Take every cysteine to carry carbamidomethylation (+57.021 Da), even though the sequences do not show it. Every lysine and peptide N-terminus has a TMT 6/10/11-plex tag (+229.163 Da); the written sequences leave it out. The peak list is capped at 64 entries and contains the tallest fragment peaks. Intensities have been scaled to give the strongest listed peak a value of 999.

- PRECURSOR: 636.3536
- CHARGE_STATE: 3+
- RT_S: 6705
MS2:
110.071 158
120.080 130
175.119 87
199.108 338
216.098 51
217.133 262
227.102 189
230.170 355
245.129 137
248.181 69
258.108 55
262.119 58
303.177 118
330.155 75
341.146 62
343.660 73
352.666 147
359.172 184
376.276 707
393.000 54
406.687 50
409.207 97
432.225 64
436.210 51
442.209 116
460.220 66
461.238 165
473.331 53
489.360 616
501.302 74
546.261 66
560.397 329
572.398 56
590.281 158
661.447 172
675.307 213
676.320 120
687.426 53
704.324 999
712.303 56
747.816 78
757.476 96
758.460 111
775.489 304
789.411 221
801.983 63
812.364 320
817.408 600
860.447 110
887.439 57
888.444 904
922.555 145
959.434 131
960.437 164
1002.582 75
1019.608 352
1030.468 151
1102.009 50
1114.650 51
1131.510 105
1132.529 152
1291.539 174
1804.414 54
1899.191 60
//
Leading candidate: ACENLAPFNTALK
Assignment confidence: secure
Alternatives: n/a
Backbone bonds with an ion: 11 of 12 | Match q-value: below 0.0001 | Neutral mass: 1906.039 Da
Ion assignments: {"376.276": "y1", "489.360": "y2", "560.397": "y3", "661.447": "y4", "775.489": "y5", "922.555": "y6", "1019.608": "y7", "461.238": "b2", "590.281": "b3", "704.324": "b4", "817.408": "b5", "888.444": "b6", "757.476": "y5-H2O", "758.460": "y5-NH3", "1002.582": "y7-NH3", "501.302": "y7-H2O^2+", "789.411": "a5", "860.447": "a6", "216.098": "int. NT", "217.133": "int. PF-CO", "245.129": "int. PF", "262.119": "int. FN", "359.172": "int. PFN", "460.220": "int. PFNT", "120.080": "imm F", "230.170": "cleaved tag"}

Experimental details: Sample source (organism): Felis catus. Sample conditions: material: kidney medulla. Peptides were generated by digestion with trypsin. Run on Orbitrap Fusion Lumos.